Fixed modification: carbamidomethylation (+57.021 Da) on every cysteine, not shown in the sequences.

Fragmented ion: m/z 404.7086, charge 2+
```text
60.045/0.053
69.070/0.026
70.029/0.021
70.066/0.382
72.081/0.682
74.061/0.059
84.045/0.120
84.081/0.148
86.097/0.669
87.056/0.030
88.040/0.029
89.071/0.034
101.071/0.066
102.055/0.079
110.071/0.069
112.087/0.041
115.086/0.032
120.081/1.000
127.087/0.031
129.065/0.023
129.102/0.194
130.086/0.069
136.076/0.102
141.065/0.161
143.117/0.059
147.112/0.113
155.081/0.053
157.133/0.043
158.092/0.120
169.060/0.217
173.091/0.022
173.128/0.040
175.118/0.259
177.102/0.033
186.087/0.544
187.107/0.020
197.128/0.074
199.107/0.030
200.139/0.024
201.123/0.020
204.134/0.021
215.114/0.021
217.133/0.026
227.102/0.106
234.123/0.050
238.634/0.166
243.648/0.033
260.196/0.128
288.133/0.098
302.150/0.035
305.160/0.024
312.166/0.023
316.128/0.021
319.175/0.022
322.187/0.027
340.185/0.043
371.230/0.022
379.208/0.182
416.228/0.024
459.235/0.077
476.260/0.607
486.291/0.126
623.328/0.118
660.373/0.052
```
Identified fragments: 175.118: y1 +R; 322.187: y2 +F; 379.208: y3 +G; 476.260: y4 +P; 238.634: y4(2+); 623.328: y5 +F; 312.166: y5(2+); 186.087: b2 +AN; 459.235: y4-NH3; 169.060: b2-NH3; 316.128: b3-NH3; 158.092: a2; 305.160: a3; 127.087: int. PG-CO; 155.081: int. PG; 302.150: int. FPG; 70.066: Imm-P; 87.056: Imm-N; 112.087: Imm-R-NH3; 120.081: Imm-F
Best candidate: ANFPGFR 99%
Chemical formula: C38H53N11O9
Mass error: -0.2 ppm
Protein: Uncharacterized protein (PTTT1_LOCUS44826, A0A8J9X7A9)
Residues the ladder does not order: A1-N2

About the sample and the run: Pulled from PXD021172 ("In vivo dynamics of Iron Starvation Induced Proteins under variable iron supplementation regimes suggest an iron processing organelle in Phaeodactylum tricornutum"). Taxonomy: Phaeodactylum tricornutum. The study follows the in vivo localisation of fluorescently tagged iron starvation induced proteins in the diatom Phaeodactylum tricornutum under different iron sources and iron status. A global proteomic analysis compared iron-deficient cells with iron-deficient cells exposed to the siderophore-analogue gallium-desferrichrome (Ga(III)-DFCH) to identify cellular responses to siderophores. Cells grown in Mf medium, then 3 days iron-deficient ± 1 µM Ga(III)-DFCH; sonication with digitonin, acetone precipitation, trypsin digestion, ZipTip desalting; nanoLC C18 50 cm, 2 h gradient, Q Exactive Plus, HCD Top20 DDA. Sample details: material: cells. The peptides come from proteins digested with trypsin. Spectra from Q Exactive Plus.